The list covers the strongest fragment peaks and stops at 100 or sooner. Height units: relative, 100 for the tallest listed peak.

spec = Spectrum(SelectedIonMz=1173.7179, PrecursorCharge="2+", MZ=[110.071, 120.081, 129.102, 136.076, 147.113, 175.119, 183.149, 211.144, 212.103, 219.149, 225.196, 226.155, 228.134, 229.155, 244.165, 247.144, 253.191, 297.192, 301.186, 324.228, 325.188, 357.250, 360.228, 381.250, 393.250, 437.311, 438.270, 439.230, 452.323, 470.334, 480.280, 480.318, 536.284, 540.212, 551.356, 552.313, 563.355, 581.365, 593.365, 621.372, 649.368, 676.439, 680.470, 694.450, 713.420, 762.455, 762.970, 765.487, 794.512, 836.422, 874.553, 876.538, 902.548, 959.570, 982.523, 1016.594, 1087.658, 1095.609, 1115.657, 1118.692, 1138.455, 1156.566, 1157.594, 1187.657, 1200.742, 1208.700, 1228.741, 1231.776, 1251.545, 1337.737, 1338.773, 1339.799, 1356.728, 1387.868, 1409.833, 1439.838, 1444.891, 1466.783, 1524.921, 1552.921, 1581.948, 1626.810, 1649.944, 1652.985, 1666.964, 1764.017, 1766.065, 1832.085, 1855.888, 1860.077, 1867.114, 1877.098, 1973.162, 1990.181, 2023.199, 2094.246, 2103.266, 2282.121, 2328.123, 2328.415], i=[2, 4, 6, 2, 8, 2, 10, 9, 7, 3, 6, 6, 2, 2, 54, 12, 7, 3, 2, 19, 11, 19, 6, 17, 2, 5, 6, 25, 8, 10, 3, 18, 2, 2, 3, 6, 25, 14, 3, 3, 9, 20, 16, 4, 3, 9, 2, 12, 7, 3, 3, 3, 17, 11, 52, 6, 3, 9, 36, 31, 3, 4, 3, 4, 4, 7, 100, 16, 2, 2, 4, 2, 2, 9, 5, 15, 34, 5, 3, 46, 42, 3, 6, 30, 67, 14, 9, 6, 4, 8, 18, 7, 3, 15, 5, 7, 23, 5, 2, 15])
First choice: [Delta:H(2)C(2)]-LLAGVTIAHGGVLPNINPILLPK, 0.85
Explained intensity: 81% | Cleavages seen: 20 of 22 | Precursor neutral mass: 2345.421 Da
Fragment annotation:
mz,ion
147.11,y1
244.17,y2
357.25,y3
470.33,y4
680.47,y6
794.51,y7
1118.69,y10
1231.78,y11
1387.87,y13
1444.89,y14
1581.95,y15
1652.99,y16
1766.07,y17
1867.11,y18
2023.20,y20
2094.25,y21
253.19,b2
324.23,b3
381.25,b4
480.32,b5
581.37,b6
694.45,b7
765.49,b8
902.55,b9
959.57,b10
1016.59,b11
1115.66,b12
1228.74,b13
1439.84,b15
1552.92,b16
1666.96,b17
1764.02,b18
1877.10,b19
1990.18,b20
2103.27,b21
129.10,y1-H2O
226.16,y2-H2O
452.32,y4-H2O
563.36,b6-H2O
676.44,b7-H2O
1649.94,b17-NH3
1860.08,b19-NH3
1973.16,b20-NH3
225.20,a2
874.55,a9
1087.66,a12
1200.74,a13
1524.92,a16
183.15,int LP-CO
211.14,int LP
212.10,int PN
228.13,int NI
325.19,int LPN
437.31,int PILL
438.27,int LPNI
439.23,int PNIN
536.28,int PNINP
649.37,int PNINPI
110.07,immonium H

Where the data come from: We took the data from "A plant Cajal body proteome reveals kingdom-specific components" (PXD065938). Derived from Nicotiana benthamiana. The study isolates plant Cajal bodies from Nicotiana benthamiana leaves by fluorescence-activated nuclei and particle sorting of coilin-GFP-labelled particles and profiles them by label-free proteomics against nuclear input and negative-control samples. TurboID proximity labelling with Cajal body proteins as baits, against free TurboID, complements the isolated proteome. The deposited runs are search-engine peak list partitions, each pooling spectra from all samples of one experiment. The sample: material: leaf nuclear fractions and isolated Cajal bodies; extract: fluorescence-activated sorted nuclei and particles, crosslink reversed; method: label-free, Orbitrap Exploris 480, top20 HCD; pooled peak list. Peptides were produced with trypsin as the protease. Processing: isotope clusters collapsed and converted to charge 1; other peaks left as measured.